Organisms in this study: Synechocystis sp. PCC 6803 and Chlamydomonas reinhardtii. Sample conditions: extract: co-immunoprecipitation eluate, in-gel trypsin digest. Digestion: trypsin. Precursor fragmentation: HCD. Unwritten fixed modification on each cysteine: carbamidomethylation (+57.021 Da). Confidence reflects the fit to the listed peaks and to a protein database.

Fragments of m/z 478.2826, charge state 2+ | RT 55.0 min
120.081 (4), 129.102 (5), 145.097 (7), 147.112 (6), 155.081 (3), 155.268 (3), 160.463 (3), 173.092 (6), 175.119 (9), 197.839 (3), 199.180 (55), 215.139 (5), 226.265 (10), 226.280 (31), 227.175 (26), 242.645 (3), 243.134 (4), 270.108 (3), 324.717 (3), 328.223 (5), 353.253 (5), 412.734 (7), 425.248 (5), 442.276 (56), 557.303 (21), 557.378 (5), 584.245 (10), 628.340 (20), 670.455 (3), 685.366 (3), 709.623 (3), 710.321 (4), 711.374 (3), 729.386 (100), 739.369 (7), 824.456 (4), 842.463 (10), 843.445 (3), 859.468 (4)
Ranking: {"LLTADGPLR": "99%"}
PTMs: none
Error: +0.9 ppm
Bonds covered: 5 of 8
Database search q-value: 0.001
Order not shown by the fragments: G6-L8
Peak identities: y1 (175.119), y4 (442.276), y5 (557.303), y6 (628.340), y7 (729.386), b2 (227.175), b3 (328.223), y4-NH3 (425.248), y7-H2O (711.374), y8-H2O (824.456), y8-H2O 2+ (412.734), a2 (199.180), int(TA-CO) (145.097), int(GP) (155.081), int(TA) (173.092), int(LT) (215.139), int(DGP) (270.108)